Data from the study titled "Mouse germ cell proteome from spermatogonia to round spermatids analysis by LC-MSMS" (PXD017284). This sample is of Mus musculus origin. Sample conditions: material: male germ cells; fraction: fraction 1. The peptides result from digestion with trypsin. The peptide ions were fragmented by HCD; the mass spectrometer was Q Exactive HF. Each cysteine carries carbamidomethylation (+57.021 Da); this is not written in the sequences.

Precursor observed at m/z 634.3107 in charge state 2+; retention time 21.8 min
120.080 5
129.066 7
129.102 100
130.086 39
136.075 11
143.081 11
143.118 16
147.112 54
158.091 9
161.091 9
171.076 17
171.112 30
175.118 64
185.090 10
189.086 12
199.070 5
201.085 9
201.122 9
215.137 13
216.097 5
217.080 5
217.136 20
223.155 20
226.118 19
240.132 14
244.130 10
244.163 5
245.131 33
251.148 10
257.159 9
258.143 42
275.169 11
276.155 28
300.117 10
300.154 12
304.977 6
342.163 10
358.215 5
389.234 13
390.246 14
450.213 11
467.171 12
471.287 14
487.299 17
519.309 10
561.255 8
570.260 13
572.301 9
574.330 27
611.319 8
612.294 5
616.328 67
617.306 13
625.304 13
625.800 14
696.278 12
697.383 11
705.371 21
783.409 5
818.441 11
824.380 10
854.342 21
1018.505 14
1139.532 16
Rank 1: KDSLSMGVSSEK
Chance of being right: 99%
Modified residues: none
Mass error: -4.5 ppm
Explained intensity: 35%
Bonds covered: 6 of 11
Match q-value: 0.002
Protein match: Autophagy-related protein 2 homolog B (Atg2b, Q80XK6)
Neutral mass: 1266.607 Da
Order not shown by the fragments: S3-L4, S5-V8
Fragment assignments: 129.10 (y1-H2O+) | 130.09 (y1-NH3+) | 147.11 (y1+) | 226.12 (b2-H2O+) | 244.13 (b2+) | 258.14 (y2-H2O+) | 276.16 (y2+) | 450.21 (y4+) | 561.26 (b11++) | 570.26 (y11++) | 625.30 (parent-H2O++) | 625.80 (parent-NH3++) | 824.38 (y8+) | 1139.53 (y11+)